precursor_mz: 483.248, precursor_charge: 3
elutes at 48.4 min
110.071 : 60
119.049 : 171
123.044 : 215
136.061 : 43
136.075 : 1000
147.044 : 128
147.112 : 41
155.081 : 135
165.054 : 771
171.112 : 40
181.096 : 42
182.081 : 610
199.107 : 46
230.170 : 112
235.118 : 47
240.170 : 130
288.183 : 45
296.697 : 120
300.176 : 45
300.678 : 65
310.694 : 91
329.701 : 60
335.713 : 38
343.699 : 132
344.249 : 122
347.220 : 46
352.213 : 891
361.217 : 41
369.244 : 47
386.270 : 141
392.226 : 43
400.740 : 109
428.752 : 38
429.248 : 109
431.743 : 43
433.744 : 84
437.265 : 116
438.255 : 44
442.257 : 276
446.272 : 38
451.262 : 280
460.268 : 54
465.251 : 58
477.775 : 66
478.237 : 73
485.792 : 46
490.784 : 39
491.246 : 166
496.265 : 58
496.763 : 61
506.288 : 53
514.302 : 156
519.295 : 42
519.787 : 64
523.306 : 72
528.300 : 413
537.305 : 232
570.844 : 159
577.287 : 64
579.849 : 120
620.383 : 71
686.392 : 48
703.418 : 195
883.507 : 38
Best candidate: [+229.1629]-RPHT[+79.9663]PTPGIY
How sure: 90%
Theoretical neutral mass: 1446.7224 Da; Intensity explained: 50%; Bond coverage: 4 of 9; Precursor neutral mass: 1446.722 Da; Peptide ends: one end was not made by the enzyme
Explained peaks:
110.071 : 60 imm H
119.049 : 171 ?
123.044 : 215 ?
136.061 : 43 ?
136.075 : 1000 imm Y
147.044 : 128 ?
147.112 : 41 ?
155.081 : 135 internal PG
165.054 : 771 ?
171.112 : 40 internal GI
181.096 : 42 internal PT-H2O
182.081 : 610 y1+
199.107 : 46 internal PT
230.170 : 112 intact tag
235.118 : 47 internal PH
240.170 : 130 ?
288.183 : 45 ?
296.697 : 120 ?
300.176 : 45 ?
300.678 : 65 ?
310.694 : 91 b3++
329.701 : 60 ?
335.713 : 38 ?
343.699 : 132 ?
344.249 : 122 ?
347.220 : 46 ?
352.213 : 891 b4-H3PO4++
361.217 : 41 ?
369.244 : 47 ?
386.270 : 141 b1+
392.226 : 43 ?
400.740 : 109 b5-H3PO4++
428.752 : 38 ?
429.248 : 109 ?
431.743 : 43 ?
433.744 : 84 ?
437.265 : 116 ?
438.255 : 44 ?
442.257 : 276 ?
446.272 : 38 ?
451.262 : 280 b6-H3PO4++
460.268 : 54 ?
465.251 : 58 ?
477.775 : 66 ?
478.237 : 73 ?
485.792 : 46 ?
490.784 : 39 ?
491.246 : 166 b6-H2O++
496.265 : 58 ?
496.763 : 61 ?
506.288 : 53 ?
514.302 : 156 ?
519.295 : 42 ?
519.787 : 64 ?
523.306 : 72 ?
528.300 : 413 b8-H3PO4++
537.305 : 232 ?
570.844 : 159 ?
577.287 : 64 b8++
579.849 : 120 ?
620.383 : 71 b3+
686.392 : 48 ?
703.418 : 195 b4-H3PO4+
883.507 : 38 ?

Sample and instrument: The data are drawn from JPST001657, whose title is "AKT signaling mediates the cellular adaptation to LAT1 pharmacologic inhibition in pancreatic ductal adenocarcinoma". Sample: Homo sapiens. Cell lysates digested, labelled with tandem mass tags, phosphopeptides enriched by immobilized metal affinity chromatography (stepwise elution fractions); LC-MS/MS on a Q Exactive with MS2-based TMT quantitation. The protein sample was treated with trypsin for digestion. MS/MS acquired on Q Exactive.